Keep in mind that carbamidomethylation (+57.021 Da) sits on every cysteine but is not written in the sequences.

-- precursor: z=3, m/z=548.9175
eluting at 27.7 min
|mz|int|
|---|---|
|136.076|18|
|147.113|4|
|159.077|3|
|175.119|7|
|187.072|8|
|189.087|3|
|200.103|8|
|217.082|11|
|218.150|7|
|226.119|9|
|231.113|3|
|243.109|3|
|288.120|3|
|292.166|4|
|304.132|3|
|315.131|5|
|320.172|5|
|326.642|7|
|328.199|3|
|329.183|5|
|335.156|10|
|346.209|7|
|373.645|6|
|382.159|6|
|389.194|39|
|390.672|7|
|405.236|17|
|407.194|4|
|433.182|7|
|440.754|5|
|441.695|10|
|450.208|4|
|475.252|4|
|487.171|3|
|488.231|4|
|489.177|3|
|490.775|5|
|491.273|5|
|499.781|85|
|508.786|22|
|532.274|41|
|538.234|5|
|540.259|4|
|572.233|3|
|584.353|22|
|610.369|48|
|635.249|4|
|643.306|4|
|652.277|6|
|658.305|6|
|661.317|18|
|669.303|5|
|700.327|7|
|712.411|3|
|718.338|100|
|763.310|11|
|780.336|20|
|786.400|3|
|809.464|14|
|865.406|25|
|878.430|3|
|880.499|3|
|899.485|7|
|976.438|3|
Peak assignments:
* 147.113 = y1 +K
* 218.150 = y2 +A
* 346.209 = y3 +Q
* 475.252 = y4 +E
* 532.274 = y5 +G
* 661.317 = y6 +E
* 718.338 = y7 +G
* 865.406 = y8 +F
* 292.166 = b2 +YK
* 407.194 = b3 +D
* 538.234 = b4 +M
* 652.277 = b5 +N
* 326.642 = b5²⁺
* 780.336 = b6 +Q
* 390.672 = b6²⁺
* 328.199 = y3-H2O
* 329.183 = y3-NH3
* 643.306 = y6-H2O
* 700.327 = y7-H2O
* 976.438 = y9-NH3
* 488.231 = y9-H2O²⁺
* 635.249 = b5-NH3
* 763.310 = b6-NH3
* 382.159 = b6-NH3²⁺
* 159.077 = int GE-CO
* 187.072 = int GE
* 200.103 = int QA
* 243.109 = int NQ
* 315.131 = int GEQ
* 489.177 = int DMNQ
* 136.076 = imm Y
Possible peptides:
  YKDMNQFGEGEQAK (prob. 99%)
Mods: none; Calculated mass: 1643.7250 Da; Precursor error: +3.5 ppm; Backbone bonds with an ion: 12 of 13; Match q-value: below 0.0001
Likely co-fragmented peptide: SEAPQPAQLR (2+), giving y1 175.119, b2 217.082, b3 288.120, y5 584.353, y6 712.411, y7 809.464, y8 880.499

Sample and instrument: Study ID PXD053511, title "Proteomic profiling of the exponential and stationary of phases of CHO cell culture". Origin (species): Cricetulus griseus. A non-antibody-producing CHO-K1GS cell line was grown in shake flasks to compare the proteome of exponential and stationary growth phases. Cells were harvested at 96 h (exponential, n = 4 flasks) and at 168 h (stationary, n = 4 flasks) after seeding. Sample conditions: strain: CHO-K1GS (non-antibody producing); material: cell pellet; medium: CD FortiCHO with 4 mM L-glutamine; treatment: cycloheximide before harvest; dose: 100 µg/ml for 5 min; time: 96 h (exponential phase). The enzyme used for digestion was trypsin. Run on Orbitrap Eclipse, fragmented with HCD.